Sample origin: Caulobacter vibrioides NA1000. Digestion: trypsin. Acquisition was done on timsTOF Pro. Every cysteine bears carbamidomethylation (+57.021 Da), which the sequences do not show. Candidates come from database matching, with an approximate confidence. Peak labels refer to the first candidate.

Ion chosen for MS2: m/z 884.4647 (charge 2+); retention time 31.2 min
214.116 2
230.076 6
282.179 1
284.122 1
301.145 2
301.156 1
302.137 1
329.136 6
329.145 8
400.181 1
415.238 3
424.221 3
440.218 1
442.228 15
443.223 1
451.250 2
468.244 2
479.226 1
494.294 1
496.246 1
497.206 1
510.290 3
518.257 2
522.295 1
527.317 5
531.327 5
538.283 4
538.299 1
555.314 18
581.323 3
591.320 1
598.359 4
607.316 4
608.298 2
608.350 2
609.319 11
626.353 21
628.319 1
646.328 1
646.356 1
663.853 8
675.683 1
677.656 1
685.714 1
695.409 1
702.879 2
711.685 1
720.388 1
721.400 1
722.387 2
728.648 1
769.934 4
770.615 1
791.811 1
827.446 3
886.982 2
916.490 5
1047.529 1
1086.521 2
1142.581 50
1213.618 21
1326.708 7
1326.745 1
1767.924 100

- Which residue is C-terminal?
  The residue is lysine (K).

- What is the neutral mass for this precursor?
  (m/z − 1.00728) × 2 = 1766.915 Da.

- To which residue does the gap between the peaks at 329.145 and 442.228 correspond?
  Taking the difference yields 113.083, in agreement with leucine or isoleucine (L/I), residue mass 113.084.

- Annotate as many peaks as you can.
  531.327 = y4 | 646.356 = y5 +D | 916.490 = y8 +AAQ | 1142.581 = y10 +PE | 1213.618 = y11 +A | 607.316 = y11^2 | 1326.708 = y12 +L | 663.853 = y12^2 | 720.388 = y13^2 +L | 769.934 = y14^2 +V | 230.076 = b2 +DN | 329.145 = b3 +V | 442.228 = b4 +L | 555.314 = b5 +L | 626.353 = b6 +A | 827.446 = y7-18 | 424.221 = b4-18 | 538.283 = b5-17 | 608.350 = b6-18 | 609.319 = b6-17 | 301.156 = a3 | 527.317 = a5 | 598.359 = a6 | 1767.924 = p | 282.179 = internal LAP | 400.181 = internal EAAQ

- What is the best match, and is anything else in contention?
  DNVLLAPEAAQDEVRK (very high)

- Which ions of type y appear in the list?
  y4, y5, y8, y10, y11, y12, y13 and y14.

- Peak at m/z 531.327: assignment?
  The peak at m/z 531.327 is y4: the last 4 residues (EVRK), charge 1+.

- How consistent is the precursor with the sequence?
  The m/z calculates to 884.4654, so the error is -0.8 ppm.